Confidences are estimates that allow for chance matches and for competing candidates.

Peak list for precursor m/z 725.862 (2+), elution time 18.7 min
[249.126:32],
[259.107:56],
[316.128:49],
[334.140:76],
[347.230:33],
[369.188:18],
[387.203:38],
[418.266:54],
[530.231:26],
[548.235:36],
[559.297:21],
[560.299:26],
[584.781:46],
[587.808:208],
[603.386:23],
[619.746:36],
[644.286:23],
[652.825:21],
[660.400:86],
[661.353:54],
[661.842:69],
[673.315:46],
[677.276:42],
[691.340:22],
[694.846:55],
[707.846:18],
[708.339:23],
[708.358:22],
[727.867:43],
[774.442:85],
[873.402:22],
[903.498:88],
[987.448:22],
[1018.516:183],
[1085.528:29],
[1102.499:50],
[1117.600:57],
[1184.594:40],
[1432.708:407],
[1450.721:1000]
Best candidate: EFGVDENGK[Carbamidomethyl]ATVK
Probability: 0.90
PTMs: carbamidomethylation on K9
Calculated mass: 1449.7100 Da
Bonds covered: 10 of 12
Source protein: 30S ribosomal protein S1 (CCNA_03702, A0A0H3CCW5)
Position in protein: 61-73
Observed mass: 1449.709 Da
Stretches of unproven order: T11-K13
Assignments:
347.230  y3
418.266  y4
603.386  y5
660.400  y6
774.442  y7
903.498  y8
1018.516  y9
1117.600  y10
559.297  y10(2+)
587.808  y11(2+)
661.353  y12(2+)
334.140  b3
548.235  b5
677.276  b6
652.825  y12-NH3(2+)
259.107  b2-H2O
316.128  b3-H2O
530.231  b5-H2O
644.286  b12-NH3(2+)
249.126  a2
1450.721  p

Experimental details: The sample originates from Caulobacter vibrioides NA1000. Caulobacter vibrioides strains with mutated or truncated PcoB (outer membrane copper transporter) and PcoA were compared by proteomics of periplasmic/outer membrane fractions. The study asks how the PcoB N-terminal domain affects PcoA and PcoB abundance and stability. Conditions of this sample: strain: NA1000; medium: PYE. Digestion protease: trypsin. The instrument in this experiment was timsTOF Pro.